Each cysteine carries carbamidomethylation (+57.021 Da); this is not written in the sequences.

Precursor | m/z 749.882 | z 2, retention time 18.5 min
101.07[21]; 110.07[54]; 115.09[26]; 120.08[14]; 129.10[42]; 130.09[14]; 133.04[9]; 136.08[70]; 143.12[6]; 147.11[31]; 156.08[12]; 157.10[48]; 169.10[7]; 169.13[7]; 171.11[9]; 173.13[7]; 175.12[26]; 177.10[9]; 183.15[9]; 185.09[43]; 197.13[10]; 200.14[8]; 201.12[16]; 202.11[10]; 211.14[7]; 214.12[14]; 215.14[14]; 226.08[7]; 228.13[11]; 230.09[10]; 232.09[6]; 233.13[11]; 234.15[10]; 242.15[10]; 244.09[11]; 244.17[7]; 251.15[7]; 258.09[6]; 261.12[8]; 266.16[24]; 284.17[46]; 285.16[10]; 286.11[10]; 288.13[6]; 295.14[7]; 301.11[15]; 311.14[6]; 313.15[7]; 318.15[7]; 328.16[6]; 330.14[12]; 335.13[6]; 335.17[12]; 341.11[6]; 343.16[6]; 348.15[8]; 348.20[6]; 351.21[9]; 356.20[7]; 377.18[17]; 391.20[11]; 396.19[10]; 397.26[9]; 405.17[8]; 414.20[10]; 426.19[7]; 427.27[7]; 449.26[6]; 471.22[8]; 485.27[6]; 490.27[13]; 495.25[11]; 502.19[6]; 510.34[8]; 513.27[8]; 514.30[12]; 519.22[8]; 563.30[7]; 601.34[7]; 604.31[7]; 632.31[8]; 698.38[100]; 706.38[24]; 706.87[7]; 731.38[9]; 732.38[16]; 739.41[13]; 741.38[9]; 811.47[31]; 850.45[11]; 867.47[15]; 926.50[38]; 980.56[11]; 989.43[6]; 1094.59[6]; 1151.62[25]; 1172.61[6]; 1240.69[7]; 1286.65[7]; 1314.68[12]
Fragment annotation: y1+ at 147.11; y2+ at 284.17; y3+ at 397.26; y4+ at 510.34; y6+ at 739.41; y7+ at 867.47; y8+ at 980.56; y9+ at 1094.59; y10+ at 1151.62; y11+ at 1314.68; y12++ at 706.38; b2+ at 185.09; b3+ at 348.15; b4+ at 405.17; b5+ at 519.22; b6+ at 632.31; b9+ at 989.43; y1-H2O+ at 129.10; y1-NH3+ at 130.09; y2-H2O+ at 266.16; y7-NH3+ at 850.45; b3-H2O+ at 330.14; b5-NH3+ at 502.19; a2+ at 157.10; a4+ at 377.18; a6+ at 604.31; precursor-NH3++ at 741.38; int GNL at 285.16; int PYG at 318.15; int YGN at 335.13; int NDL at 343.16; int NLQ at 356.20; int LQND at 471.22; imm Q at 101.07; imm H at 110.07; imm Y at 136.08
Proposed sequence: SPYGNLQNDLIHK, very high
PTMs: none | Elemental formula: C66H103N19O21 | Calculated mass: 1497.7576 Da | Share of listed intensity explained: 47% | Protein: 26S proteasome regulatory subunit RPN5 (RPN5, Q12250) | Location: 271-283 | Specificity: one end was not made by the enzyme

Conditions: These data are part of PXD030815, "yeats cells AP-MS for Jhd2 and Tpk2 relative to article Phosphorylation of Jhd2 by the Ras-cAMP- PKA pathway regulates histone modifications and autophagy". The biological source of the sample is Saccharomyces cerevisiae. enzyme=trypsin. Precursors were fragmented using HCD; instrument: Q Exactive HF.